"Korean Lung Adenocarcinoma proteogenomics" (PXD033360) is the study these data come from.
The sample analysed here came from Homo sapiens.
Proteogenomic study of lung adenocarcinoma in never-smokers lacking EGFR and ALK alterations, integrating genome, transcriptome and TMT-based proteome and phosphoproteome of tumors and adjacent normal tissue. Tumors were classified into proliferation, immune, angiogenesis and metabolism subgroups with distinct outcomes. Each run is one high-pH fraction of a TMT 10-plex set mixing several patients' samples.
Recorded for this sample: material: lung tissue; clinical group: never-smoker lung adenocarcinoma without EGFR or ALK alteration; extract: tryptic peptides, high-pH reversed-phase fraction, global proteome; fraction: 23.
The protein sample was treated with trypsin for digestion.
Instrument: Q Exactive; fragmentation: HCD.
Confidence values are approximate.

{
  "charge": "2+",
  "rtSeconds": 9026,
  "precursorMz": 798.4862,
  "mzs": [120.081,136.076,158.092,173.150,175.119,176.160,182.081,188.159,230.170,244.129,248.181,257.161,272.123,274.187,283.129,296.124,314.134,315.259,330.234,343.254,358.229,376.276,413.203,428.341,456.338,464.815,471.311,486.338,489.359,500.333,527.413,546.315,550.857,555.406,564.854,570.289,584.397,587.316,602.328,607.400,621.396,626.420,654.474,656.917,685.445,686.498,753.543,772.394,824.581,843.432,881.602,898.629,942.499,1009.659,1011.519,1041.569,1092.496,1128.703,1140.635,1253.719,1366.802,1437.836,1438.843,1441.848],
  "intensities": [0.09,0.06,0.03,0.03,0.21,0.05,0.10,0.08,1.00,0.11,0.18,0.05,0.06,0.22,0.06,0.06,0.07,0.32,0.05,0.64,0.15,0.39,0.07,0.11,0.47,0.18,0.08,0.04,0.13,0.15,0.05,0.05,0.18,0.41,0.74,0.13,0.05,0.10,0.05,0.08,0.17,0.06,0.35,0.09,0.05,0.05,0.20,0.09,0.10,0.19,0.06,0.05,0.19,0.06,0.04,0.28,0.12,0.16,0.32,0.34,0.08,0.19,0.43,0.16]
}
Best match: [TMT6plex]-LIVVVAGQPSEVR
Certainty: 99%
Calculated monoisotopic mass: 1594.9609 Da
Precursor mass error: -1.9 ppm
Cleavages seen: 10 of 12
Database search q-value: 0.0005
Protein: Neurobeachin-like protein 2 (NBEAL2, Q6ZNJ1)
Annotated peaks: y1-NH3 158.09; y1 175.12; cleaved tag 230.17; y2-NH3 257.16; y2 274.19; PSE-H2O internal 296.12; PSE internal 314.13; a1 315.26; b1 343.25; PSEV internal 413.20; a2 428.34; b2 456.34; a3 527.41; b3 555.41; y5-NH3 570.29; y5 587.32; b4 654.47; b5 753.54; y7 772.39; b6 824.58; y8 843.43; b7 881.60; y9 942.50; b8 1009.66; y10 1041.57; y11 1140.64; y12 1253.72